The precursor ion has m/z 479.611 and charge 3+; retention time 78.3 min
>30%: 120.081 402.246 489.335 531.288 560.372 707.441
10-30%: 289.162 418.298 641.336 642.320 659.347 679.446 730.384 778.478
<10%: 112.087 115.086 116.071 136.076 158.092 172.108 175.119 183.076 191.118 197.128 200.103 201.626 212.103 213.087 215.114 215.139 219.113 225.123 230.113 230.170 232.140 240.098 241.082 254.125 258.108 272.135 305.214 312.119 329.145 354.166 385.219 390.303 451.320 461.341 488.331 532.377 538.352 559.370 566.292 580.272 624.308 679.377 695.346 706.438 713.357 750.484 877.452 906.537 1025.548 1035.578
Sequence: [+304.2071]-LAAFAQELGGR (99%)
Modified residues: a TMTpro tag on the N-terminus
Share of listed intensity explained: 92%
Backbone bonds with an ion: 10 of 10
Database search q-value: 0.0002
Protein match: Vacuolar protein sorting-associated protein 51 homolog (Vps51, A6HZC7)
Species: Rattus norvegicus
Measured neutral mass: 1435.811 Da
Explained peaks: 120.081 -> F immonium; 560.372 -> b3; 707.441 -> b4; 489.335 -> b2; 531.288 -> y5; 402.246 -> y4; 659.347 -> y6; 730.384 -> y7; 289.162 -> y3; 642.320 -> y6-NH3; 418.298 -> b1; 641.336 -> y6-H2O; 778.478 -> b5; 679.446 -> a4; 272.135 -> y3-NH3; 158.092 -> y1-NH3; 175.119 -> y1; 532.377 -> a3; 200.103 -> int(AQ); 390.303 -> a1; 191.118 -> int(AF-CO); 877.452 -> y8; 713.357 -> y7-NH3; 385.219 -> y4-NH3; 258.108 -> int(QE); 305.214 -> intact tag; 215.114 -> y2-NH3; 329.145 -> int(AQE); 232.140 -> y2; 219.113 -> int(AF); 112.087 -> R-NH3 immonium; 240.098 -> int(QE-H2O); 461.341 -> a2; 172.108 -> int(AQ-CO); 906.537 -> b6; 230.113 -> int(QE-CO); 1035.578 -> b7; 750.484 -> a5; 201.626 -> y4^2

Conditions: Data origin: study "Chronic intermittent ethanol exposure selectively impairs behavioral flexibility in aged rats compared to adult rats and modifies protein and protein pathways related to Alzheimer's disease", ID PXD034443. The sample originates from Rattus norvegicus. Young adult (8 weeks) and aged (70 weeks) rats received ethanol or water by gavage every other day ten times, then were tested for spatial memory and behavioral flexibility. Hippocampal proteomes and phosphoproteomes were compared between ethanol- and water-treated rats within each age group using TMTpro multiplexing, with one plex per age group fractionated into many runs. Recorded for this sample: material: hippocampus; time: aged (70 weeks old at start); tmt mix: ethanol gavage and water gavage rats; fraction: 12. Digestion was done with trypsin. Instrument | Q Exactive HF.